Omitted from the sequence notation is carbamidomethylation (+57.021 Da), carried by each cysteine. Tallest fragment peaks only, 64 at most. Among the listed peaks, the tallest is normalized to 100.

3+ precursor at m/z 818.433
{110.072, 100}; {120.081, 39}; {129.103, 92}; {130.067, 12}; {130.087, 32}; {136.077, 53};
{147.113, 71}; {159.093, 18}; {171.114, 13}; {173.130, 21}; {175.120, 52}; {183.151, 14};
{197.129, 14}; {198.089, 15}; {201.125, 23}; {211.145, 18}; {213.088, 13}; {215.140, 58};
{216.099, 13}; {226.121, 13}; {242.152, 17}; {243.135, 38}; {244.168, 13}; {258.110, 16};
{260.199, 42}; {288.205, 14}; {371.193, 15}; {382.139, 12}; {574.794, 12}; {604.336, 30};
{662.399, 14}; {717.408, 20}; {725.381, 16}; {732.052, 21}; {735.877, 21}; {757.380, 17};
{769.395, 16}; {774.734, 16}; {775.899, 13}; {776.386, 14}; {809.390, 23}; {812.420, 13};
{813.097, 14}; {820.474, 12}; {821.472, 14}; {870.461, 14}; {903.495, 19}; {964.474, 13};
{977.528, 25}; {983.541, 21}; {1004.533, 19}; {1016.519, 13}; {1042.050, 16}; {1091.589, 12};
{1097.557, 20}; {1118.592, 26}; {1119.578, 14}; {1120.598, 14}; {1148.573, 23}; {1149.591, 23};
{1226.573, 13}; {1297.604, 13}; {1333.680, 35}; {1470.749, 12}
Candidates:
1. LEQEKELLHSQNTWLNTELK [very strong]
Mods: none
Monoisotopic mass: 2452.2598 Da
Share of listed intensity explained: 58%
Bonds covered: 14 of 19
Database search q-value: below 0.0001
Order taken from the database: L1-E2, K5-E6, S10-Q11, N16-E18
Ion assignments: 147.113 [y1]; 260.199 [y2]; 604.336 [y5]; 717.408 [y6]; 903.495 [y7]; 1004.533 [y8]; 1118.592 [y9]; 1333.680 [y11]; 1470.749 [y12]; 735.877 [y12++]; 977.528 [y16++]; 1042.050 [y17++]; 243.135 [b2]; 371.193 [b3]; 757.380 [b6]; 870.461 [b7]; 983.541 [b8]; 1120.598 [b9]; 725.381 [b12++]; 775.899 [b13++]; 1097.557 [b18++]; 129.103 [y1-H2O]; 130.087 [y1-NH3]; 215.140 [a2]; 812.420 [parent-H2O+++]; 198.089 [int SQ-H2O]; 216.099 [int SQ]; 258.110 [int EQ]; 110.072 [imm H]; 159.093 [imm W]

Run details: Sample source (organism): Homo sapiens. Sample details: material: integrin adhesion complexes from keratinocytes; time: 72 h culture; extract: DTBP-crosslinked integrin adhesion complex isolation, in-gel trypsin digestion. Digestion enzyme: trypsin. Instrument of acquisition: Q Exactive HF.